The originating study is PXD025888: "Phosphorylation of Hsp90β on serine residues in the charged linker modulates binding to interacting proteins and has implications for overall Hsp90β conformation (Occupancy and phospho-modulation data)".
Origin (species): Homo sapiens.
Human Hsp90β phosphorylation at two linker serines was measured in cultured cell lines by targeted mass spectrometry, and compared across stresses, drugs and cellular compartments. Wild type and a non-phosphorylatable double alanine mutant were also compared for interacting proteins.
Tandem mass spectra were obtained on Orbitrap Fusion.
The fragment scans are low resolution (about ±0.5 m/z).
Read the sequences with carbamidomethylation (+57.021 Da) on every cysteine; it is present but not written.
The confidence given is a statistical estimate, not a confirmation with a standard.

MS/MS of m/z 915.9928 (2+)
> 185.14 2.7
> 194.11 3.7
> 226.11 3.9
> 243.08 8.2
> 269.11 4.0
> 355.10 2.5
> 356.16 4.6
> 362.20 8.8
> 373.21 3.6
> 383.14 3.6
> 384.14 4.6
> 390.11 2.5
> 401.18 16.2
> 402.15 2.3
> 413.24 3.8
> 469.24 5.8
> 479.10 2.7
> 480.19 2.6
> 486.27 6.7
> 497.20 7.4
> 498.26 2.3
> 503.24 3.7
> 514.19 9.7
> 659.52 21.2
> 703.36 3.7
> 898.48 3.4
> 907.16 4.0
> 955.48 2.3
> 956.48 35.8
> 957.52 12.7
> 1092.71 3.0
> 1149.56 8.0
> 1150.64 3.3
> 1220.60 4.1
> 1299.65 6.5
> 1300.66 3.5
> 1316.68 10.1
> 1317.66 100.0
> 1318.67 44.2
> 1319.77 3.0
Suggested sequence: GTQNIPAGK[+8.0142]PSLQTSSAR[+10.0083], 0.99
Elemental formula: C63[13C]12H129N19[15N]6O27 | Monoisotopic mass: 1829.9714 Da | Protein match: Transcriptional repressor p66-alpha (GATAD2A, Q86YP4) | Protein positions: 196-213 | Order not fixed by the main ion series: G1-N4, G8-K9, P10-A17
Labelled peaks: 185.14 is y1 | 269.11 is b3-H2O | 373.21 is a4 | 383.14 is b4-H2O | 384.14 is b4-NH3 | 401.18 is b4 | 402.15 is b4 iso1 | 413.24 is y4-NH3 | 486.27 is a5 | 497.20 is b5-NH3 | 498.26 is b5-NH3 iso1 | 514.19 is b5 | 659.52 is y13 2+ | 907.16 is prec-H2O 2+ | 955.48 is b10-NH3 | 956.48 is y9 | 957.52 is y9 iso1 | 1149.56 is y11 | 1150.64 is y11 iso1 | 1220.60 is y12 | 1299.65 is y13-H2O | 1317.66 is y13 | 1318.67 is y13 iso1